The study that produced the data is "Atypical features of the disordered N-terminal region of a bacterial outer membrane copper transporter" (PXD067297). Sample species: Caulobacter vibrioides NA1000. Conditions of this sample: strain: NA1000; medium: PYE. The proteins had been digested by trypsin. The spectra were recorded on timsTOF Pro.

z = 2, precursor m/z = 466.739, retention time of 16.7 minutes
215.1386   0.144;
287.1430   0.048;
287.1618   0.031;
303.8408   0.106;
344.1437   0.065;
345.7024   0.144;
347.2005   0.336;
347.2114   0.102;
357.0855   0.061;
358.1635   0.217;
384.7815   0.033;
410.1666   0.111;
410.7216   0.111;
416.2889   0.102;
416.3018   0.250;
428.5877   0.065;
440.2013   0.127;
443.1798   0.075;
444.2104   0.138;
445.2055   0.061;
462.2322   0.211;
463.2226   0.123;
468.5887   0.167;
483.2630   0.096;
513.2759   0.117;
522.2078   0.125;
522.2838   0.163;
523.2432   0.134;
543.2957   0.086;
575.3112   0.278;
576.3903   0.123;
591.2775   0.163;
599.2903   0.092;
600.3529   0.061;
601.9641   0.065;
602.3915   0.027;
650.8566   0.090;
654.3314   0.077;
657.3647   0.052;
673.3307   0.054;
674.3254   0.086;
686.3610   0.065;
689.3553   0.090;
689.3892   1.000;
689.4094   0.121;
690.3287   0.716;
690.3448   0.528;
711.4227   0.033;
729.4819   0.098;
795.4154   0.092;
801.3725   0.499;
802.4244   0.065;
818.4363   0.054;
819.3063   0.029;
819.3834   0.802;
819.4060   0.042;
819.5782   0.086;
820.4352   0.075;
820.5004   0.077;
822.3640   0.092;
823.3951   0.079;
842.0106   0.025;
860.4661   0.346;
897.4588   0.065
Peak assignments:
a2	215.1386
internal DID	344.1437
y3	347.2005
b3	358.1635
y4-NH3	445.2055
y4	462.2322
y5	575.3112
y6	690.3448
y7-H2O	801.3725
y7	819.3834
Best candidate: IEDIDATR (confidence 0.99)
Modifications: none
Elemental formula: C38H65N11O16
Monoisotopic mass: 931.4611 Da
Intensity explained: 32%
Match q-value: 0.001
Source protein: tRNA synthetase class I, catalytic domain protein (CCNA_02288, A0A0H3CAA8)
Protein positions: 41-48
Protein's organism: Caulobacter vibrioides
Observed mass: 931.463 Da